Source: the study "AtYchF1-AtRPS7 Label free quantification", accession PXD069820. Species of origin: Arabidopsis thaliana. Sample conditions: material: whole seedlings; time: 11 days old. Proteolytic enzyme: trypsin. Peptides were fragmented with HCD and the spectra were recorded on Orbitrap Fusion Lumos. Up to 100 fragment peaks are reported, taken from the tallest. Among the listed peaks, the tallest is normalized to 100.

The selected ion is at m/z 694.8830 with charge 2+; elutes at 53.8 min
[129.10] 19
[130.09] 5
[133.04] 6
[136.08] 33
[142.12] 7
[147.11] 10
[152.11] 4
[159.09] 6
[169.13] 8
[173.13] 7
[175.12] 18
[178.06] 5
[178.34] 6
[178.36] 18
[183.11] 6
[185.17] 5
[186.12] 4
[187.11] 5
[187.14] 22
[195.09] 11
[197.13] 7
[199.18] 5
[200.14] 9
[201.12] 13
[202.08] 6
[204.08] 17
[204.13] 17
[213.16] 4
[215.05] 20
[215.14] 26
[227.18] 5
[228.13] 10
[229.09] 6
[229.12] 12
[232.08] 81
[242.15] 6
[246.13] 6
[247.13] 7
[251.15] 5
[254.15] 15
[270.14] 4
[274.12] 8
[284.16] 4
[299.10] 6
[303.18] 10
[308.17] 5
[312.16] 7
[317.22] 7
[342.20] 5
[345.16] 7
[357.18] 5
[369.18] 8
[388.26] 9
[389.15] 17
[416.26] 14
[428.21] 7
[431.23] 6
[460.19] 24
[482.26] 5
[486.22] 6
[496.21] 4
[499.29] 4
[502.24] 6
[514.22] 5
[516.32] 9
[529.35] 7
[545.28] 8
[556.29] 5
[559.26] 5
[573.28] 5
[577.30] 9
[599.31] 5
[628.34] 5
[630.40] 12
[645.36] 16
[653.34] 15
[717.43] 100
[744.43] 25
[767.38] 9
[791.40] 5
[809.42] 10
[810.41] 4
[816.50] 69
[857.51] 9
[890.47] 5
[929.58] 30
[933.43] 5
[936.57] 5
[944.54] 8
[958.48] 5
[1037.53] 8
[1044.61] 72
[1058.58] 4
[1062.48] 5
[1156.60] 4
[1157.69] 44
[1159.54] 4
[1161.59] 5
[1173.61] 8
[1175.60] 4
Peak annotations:
ion	m/z
y6	717.43
b2	232.08
y9	1044.61
y7	816.50
y10	1157.69
y8	929.58
internal TI	215.14
b4	460.19
internal TI-CO	187.14
y1	175.12
a2	204.08
internal C[Carbamidomethyl]ID	389.15
y3	416.26
internal ID-CO	201.12
y5	630.40
internal ID	229.12
y2	303.18
a5	545.28
internal C[Carbamidomethyl]I	274.12
internal TI-H2O	197.13
b3	345.16
y4	529.35
internal C[Carbamidomethyl]I-CO	246.13
Imm-C(cam)	133.04
internal IQ	242.15
b5	573.28
internal II-CO	199.18
internal LV-CO	185.17
internal IDL	342.20
internal VS	187.11
internal II	227.18
internal LV	213.16
Proposed sequence: AC[Carbamidomethyl]IDLVSTIIQR, probability 0.99
Modified residues: carbamidomethylation on C2
Molecular formula: C59H105N17O19S
Precursor error: +1.5 ppm
Explained intensity: 55%
Precursor neutral mass: 1387.751 Da
Stretches of unproven order: A1-C2